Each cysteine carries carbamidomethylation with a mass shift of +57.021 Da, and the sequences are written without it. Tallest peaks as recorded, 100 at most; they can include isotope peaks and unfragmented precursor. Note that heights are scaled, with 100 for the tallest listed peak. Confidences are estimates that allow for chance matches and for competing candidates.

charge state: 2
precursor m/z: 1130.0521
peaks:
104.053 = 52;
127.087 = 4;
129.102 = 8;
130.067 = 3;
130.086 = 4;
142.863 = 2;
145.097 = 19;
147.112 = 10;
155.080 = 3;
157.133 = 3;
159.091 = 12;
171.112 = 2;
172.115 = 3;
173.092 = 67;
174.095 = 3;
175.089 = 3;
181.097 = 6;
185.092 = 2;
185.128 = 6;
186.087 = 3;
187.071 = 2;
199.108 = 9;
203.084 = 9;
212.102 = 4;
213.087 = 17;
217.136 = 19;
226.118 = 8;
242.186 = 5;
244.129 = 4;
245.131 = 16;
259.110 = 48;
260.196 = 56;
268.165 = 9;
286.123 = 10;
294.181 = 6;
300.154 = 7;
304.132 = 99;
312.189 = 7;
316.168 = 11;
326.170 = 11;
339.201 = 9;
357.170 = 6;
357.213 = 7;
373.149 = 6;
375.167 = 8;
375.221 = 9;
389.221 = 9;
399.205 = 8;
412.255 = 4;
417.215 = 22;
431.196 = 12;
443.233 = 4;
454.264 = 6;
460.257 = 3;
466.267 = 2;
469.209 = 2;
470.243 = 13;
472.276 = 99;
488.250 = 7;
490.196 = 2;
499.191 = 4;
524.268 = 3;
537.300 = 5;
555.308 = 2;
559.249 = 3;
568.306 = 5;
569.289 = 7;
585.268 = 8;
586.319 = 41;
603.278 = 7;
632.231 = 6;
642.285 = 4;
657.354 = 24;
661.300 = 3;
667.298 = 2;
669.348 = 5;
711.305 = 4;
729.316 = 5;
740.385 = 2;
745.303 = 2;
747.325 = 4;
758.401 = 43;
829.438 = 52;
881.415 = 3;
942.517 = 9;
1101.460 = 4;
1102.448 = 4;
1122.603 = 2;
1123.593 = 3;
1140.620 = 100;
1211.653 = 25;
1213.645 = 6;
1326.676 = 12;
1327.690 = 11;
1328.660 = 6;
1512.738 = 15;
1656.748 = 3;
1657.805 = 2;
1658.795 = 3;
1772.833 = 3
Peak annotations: 147.11 -> y1 | 260.20 -> y2 | 375.22 -> y3 | 472.28 -> y4 | 586.32 -> y5 | 657.35 -> y6 | 758.40 -> y7 | 829.44 -> y8 | 942.52 -> y9 | 1140.62 -> y11 | 1211.65 -> y12 | 1326.68 -> y13 | 173.09 -> b2 | 304.13 -> b3 | 417.22 -> b4 | 488.25 -> b5 | 603.28 -> b6 | 747.33 -> b8 | 129.10 -> y1-H2O | 130.09 -> y1-NH3 | 242.19 -> y2-H2O | 357.21 -> y3-H2O | 454.26 -> y4-H2O | 568.31 -> y5-H2O | 569.29 -> y5-NH3 | 740.39 -> y7-H2O | 1122.60 -> y11-H2O | 1123.59 -> y11-NH3 | 155.08 -> b2-H2O | 286.12 -> b3-H2O | 399.21 -> b4-H2O | 470.24 -> b5-H2O | 585.27 -> b6-H2O | 642.29 -> b7-H2O | 729.32 -> b8-H2O | 1101.46 -> b11-H2O | 145.10 -> a2 | 389.22 -> a4 | 460.26 -> a5 | 157.13 -> int LA-CO | 171.11 -> int PT-CO | 175.09 -> int AM-CO | 181.10 -> int PT-H2O | 185.09 -> int PD-CO | 185.13 -> int LA | 186.09 -> int AN | 187.07 -> int AD | 199.11 -> int PT | 203.08 -> int AM | 212.10 -> int NP | 213.09 -> int PD | 217.14 -> int ML-CO | 226.12 -> int ATA-H2O | 244.13 -> int ATA | 245.13 -> int ML | 294.18 -> int PTI-H2O | 300.15 -> int LAD | 312.19 -> int PTI | 316.17 -> int AML | 326.17 -> int PDL | 373.15 -> int WDA | 431.20 -> int MLAD | 555.31 -> int PTIATA | 104.05 -> imm. M | 159.09 -> imm. W | 174.10 -> b2 13C | 1327.69 -> y13 13C
Match: TAMLADGSWDAPTIATANPDLK
Certainty: confident
Modified residues: none
Molecular formula: C98H155N25O34S
Calculated mass: 2258.0889 Da
Precursor error: +0.3 ppm
Matched intensity: 85%
Cleavages seen: 18 of 21
Neutral mass: 2258.090 Da
Residues the ladder does not order: T1-A2, G7-S8, P12-T13

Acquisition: Cleavage enzyme: trypsin. The mass spectrometer used for acquisition was Q Exactive. Charge deconvolution was applied to those fragments whose charge was readable.